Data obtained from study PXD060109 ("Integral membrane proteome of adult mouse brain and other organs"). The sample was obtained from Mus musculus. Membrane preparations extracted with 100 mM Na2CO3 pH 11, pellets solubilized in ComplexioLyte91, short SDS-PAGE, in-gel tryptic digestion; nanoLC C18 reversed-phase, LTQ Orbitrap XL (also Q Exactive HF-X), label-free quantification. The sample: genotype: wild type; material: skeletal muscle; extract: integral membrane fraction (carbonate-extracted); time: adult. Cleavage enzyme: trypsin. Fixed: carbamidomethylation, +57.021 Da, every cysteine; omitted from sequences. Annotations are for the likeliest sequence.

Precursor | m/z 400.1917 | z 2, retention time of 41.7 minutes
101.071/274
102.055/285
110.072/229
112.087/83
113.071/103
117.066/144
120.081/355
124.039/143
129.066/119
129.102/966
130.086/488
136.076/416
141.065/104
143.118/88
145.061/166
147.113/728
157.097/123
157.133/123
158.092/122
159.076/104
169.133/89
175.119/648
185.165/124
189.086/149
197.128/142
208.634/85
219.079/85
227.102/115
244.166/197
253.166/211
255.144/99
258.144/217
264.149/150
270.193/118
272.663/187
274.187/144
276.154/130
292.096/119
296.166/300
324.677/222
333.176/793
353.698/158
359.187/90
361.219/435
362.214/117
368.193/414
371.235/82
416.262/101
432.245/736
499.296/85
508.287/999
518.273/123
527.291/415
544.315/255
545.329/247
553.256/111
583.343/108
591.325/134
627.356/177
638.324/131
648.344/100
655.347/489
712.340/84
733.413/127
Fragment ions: imm R-17 = 112.087, a2 = 117.066, imm F = 120.081, b2 = 145.061, y1-17 = 158.092, y1 = 175.119, y2 = 274.187, b3 = 292.096, y3 = 361.219, prec-64(2+) = 368.193, y4 = 508.287, y5-64 = 591.325, y6-64 = 648.344, y6 = 712.340
Putative peptide: SGM(+15.99)FSVR, 0.99
Mods: oxidation on M3 | Formula: C33H54N10O11S | Calculated mass: 798.3694 Da | Precursor mass error: -0.7 ppm | Backbone bonds with an ion: 6 of 6 | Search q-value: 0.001 | Protein: Very-long-chain (3R)-3-hydroxyacyl-CoA dehydratase 1 (Hacd1, Q9QY80) | Protein's organism: Mus musculus | Order taken from the database: none
Probably co-isolated: LREQQLVGEK/3 at m/z 400.56, with y1 = 147.113, b2 = 270.193, y2 = 276.154, y3 = 333.176, y4 = 432.245, b4 = 527.291, y5 = 545.329, b5 = 655.347